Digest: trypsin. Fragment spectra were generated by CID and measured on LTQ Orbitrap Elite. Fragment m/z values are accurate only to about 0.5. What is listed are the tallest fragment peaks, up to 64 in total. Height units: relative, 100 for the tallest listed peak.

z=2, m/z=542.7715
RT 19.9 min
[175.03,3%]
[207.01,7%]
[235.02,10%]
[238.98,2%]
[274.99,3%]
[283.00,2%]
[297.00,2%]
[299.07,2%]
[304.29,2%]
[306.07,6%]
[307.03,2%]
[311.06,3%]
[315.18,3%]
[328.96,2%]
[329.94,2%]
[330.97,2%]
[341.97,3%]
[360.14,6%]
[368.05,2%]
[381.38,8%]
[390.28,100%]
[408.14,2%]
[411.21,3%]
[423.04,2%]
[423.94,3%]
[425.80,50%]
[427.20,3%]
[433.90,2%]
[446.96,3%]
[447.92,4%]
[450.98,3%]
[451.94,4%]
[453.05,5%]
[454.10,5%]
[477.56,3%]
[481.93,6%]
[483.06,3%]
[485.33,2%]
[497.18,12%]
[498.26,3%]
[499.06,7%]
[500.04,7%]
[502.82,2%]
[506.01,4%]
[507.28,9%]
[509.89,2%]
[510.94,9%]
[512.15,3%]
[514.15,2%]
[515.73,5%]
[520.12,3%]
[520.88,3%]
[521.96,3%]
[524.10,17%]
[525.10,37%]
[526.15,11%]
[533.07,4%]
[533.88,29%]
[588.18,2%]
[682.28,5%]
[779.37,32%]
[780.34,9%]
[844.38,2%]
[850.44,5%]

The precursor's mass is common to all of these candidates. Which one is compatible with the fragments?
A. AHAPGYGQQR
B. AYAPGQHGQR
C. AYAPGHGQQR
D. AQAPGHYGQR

Select B (AYAPGQHGQR). Number of matched b and y ions: 4 for A, 13 for B, 11 for C and 6 for D.

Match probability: 0.99
Peaks accounted for:
ion	m/z
y1	175.03
a2	207.01
b2	235.02
b3	306.07
y3	360.14
y7 2+	390.28
y8 2+	425.80
y4	497.18
y4 iso1	498.26
y9 2+	507.28
p-H2O 2+	533.88
b6	588.18
y6	682.28
y7	779.37
y7 iso1	780.34
y8	850.44